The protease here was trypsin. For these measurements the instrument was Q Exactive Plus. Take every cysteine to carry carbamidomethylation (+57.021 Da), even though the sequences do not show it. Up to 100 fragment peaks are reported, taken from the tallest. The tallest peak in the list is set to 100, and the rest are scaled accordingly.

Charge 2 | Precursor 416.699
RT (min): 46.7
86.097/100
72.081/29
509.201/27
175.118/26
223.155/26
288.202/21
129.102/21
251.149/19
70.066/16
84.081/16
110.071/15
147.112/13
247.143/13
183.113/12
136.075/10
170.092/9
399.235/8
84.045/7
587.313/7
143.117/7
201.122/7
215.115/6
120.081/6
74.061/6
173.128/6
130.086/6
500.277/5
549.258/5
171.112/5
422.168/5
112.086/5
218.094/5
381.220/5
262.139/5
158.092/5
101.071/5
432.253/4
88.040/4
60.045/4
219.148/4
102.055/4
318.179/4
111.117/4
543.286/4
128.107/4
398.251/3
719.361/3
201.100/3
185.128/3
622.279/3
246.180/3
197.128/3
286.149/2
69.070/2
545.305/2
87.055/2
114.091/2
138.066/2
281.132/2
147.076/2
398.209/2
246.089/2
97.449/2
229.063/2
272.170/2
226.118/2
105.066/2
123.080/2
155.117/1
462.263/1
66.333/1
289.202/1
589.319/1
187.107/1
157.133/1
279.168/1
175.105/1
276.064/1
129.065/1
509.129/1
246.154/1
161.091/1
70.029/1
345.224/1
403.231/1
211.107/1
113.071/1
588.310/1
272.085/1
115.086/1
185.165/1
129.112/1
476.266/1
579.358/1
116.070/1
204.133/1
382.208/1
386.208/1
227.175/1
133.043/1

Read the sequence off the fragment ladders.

Converting the precursor at m/z 416.699 (2+) to neutral mass gives 831.383 Da.

Series: y; read from: C-terminus; start: water plus a proton (19.018):
y1 147.112: +128.094 = K
y2 262.139: +115.027 = D
y3 422.168: +160.029 = C(+57.02)
y4 509.201: +87.033 = S
y5 622.279: +113.078 = L/I
Subtract the last y ion from the whole peptide (MH+): 210.11 = a gap, left open

These steps get as far as <gap 210.11>LSCDK, leaving the gaps open. Mass does not tell L from I, so L stands for either.

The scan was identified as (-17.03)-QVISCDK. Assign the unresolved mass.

(-17.03)-QV weighs 210.100, for the gap of 210.11.
Its calculated mass is 831.380 Da, and the precursor gives 831.383.

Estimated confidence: 95%
Peaks accounted for: 86.10 (imm(L/I)), 72.08 (imm(V)), 509.20 (y4), 129.10 (y1-H2O), 84.08 (imm(K-NH3)), 147.11 (y1), 183.11 (a2), 84.05 (a1), 130.09 (y1-NH3), 422.17 (y3), 262.14 (y2), 101.07 (imm(Q)), 88.04 (imm(D)), 60.05 (imm(S)), 622.28 (y5), 211.11 (b2), 133.04 (imm(C(cam)))